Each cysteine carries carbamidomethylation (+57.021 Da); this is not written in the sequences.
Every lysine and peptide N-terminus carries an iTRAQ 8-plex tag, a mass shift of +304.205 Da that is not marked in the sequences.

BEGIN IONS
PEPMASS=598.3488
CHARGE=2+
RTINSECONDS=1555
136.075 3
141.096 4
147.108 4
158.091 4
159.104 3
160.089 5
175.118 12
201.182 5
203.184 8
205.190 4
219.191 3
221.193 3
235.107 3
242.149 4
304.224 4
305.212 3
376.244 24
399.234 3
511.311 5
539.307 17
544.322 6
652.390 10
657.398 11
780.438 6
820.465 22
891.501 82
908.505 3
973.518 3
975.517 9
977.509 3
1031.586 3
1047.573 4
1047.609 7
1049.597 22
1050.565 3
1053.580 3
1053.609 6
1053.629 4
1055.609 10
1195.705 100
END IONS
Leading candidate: AYLQQLR - strong, 90%
Calculated mass: 1194.7028 Da
Error: -16.5 ppm
Bonds covered: 6 of 6
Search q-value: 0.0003
Protein's organism: Mus musculus
Observed mass: 1194.683 Da
Fragment ions: 175.118 y1 | 544.322 y4 | 657.398 y5 | 820.465 y6 | 376.244 b1 | 539.307 b2 | 652.390 b3 | 780.438 b4 | 908.505 b5 | 158.091 y1-NH3 | 399.234 y3-NH3 | 511.311 a2 | 1195.705 p | 242.149 LQ internal | 136.075 Y immonium | 305.212 intact tag

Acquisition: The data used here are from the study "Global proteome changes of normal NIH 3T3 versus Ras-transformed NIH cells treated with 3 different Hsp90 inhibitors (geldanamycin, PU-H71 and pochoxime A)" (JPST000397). The sample was taken from Mus musculus. An isogenic pair of normal and Ras-transformed NIH-3T3 mouse fibroblasts was used to test how three chemically different Hsp90 inhibitors (geldanamycin, PU-H71, pochoxime A) change the proteome, and whether transformed cells are more sensitive. Cells were treated at IC25 doses or with DMSO for 24 h, and the eight conditions were multiplexed with iTRAQ 8-plex in three biological experiments, each fractionated before LC-MS/MS. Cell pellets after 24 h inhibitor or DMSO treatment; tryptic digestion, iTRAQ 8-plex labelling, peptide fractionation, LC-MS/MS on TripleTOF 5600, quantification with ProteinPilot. Sample details: material: cultured fibroblast cells; time: 24 h treatment; medium: DMEM with 10% fetal bovine serum; mixed in run: normal NIH-3T3 and Ras-transformed NIH-3T3 cells treated with vehicle (DMSO), geldanamycin, PU-H71 or pochoxime A. The digesting enzyme was trypsin. The mass spectrometer was TripleTOF 5600.